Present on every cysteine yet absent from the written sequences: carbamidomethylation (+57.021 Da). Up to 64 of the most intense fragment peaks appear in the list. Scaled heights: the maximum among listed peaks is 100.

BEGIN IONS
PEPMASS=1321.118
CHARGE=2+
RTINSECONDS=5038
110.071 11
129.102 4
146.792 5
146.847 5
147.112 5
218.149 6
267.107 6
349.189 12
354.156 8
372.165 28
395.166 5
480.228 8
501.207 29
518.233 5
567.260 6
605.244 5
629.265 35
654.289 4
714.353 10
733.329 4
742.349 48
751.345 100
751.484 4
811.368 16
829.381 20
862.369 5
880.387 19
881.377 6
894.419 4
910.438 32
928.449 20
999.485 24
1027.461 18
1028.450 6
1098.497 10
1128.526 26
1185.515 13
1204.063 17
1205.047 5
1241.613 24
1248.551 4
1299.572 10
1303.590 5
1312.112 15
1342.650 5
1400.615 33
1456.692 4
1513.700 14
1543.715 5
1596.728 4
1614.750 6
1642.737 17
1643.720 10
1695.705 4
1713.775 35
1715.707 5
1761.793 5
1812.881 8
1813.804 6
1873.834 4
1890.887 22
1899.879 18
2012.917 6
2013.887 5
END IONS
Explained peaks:
y1 +K 147.112
y2 +A 218.149
y3 +M 349.189
y4 +M 480.228
y5 +S 567.260
y6 +S 654.289
y7 +P 751.345
y8 +E 880.387
y9 +F 1027.461
y10 +A 1098.497
y11 +S 1185.515
y12 +N 1299.572
y13 +T 1400.615
y14 +I 1513.700
y15 +E 1642.737
y16 +A 1713.775
y18 +SV 1899.879
y22(2+) 1204.063
b3 +AYH 372.165
b4 +E 501.207
b5 +Q 629.265
b6 +L 742.349
b7 +S 829.381
b8 +V 928.449
b9 +A 999.485
b10 +E 1128.526
b11 +I 1241.613
b12 +T 1342.650
b13 +N 1456.692
b17 1890.887
y1-18 129.102
y7-18 733.329
y8-18 862.369
b3-18 354.156
b7-18 811.368
b8-18 910.438
a6 714.353
parent-18(2+) 1312.112
int. HE 267.107
int. HEQ 395.166
int. PSSMMA 605.244
immonium H 110.071
Interpretation: AYHEQLSVAEITNSAFEPSSMMAK (confidence 99%)
Monoisotopic mass: 2640.2200 Da
Explained intensity: 87%
Neutral mass: 2640.221 Da

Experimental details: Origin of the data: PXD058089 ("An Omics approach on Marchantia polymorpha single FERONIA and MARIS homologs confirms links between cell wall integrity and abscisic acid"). The origin of the sample is Marchantia polymorpha. The sample: run type: fraction series; material: thallus with rhizoids; pooled conditions: Tak-1, Tak-2, Mpfer-1, Mpmri-1; extract: strong cation exchange fractionation; fraction: SCX fraction 8. The enzyme used for digestion was trypsin. Mass spectrometer Q Exactive Plus, fragmentation HCD.